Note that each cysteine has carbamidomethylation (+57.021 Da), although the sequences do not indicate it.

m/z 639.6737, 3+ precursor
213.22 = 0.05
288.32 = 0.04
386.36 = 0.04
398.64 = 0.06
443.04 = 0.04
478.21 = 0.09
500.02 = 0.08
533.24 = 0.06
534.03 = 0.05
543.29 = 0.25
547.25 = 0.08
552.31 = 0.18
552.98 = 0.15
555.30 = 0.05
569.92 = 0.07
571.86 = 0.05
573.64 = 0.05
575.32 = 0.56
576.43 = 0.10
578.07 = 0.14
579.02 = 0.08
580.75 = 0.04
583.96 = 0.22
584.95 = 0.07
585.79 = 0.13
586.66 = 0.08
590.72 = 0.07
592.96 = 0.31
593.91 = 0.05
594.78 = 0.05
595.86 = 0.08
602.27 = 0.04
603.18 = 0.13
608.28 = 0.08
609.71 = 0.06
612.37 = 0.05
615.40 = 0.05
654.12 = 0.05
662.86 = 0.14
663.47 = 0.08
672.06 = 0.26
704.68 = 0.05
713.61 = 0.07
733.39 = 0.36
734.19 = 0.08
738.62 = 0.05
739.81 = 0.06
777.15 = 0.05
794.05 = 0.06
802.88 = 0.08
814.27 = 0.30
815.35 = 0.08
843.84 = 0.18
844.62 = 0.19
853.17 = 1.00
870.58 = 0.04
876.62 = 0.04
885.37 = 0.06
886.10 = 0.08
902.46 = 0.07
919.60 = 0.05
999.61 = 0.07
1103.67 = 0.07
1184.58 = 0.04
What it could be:
#1 LVTNRETPSWTGPGFVR, probability 99%
Modifications: none | Formula: C86H133N25O25 | Monoisotopic mass: 1915.9904 Da | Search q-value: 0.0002 | Measured neutral mass: 1915.999 Da | Order not fixed by the main ion series: L1-V2, N4-E6, P8-S9, T11-G12, G14-R17
Fragment annotation:
* 478.21 = y4
* 575.32 = y5
* 733.39 = y7
* 919.60 = y8
* 1103.67 = y10
* 552.31 = y10(2+)
* 603.18 = y11(2+)
* 802.88 = y14(2+)
* 853.17 = y15(2+)
* 213.22 = b2
* 814.27 = b7
* 1184.58 = b10
* 592.96 = b10(2+)
* 672.06 = b12(2+)
* 543.29 = y10-H2O(2+)
* 843.84 = y15-H2O(2+)
* 583.96 = b10-H2O(2+)
* 662.86 = b12-H2O(2+)
* 576.43 = y5 13C
* 815.35 = b7 13C

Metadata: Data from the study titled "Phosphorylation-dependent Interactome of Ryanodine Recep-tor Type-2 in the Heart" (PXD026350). Taxon: Mus musculus. Recorded for this sample: material: heart ventricle lysate. The digestion used trypsin. Spectra were acquired by CID fragmentation; the instrument was LTQ Orbitrap Discovery. Fragment masses are of low resolution, good to about 0.5 m/z.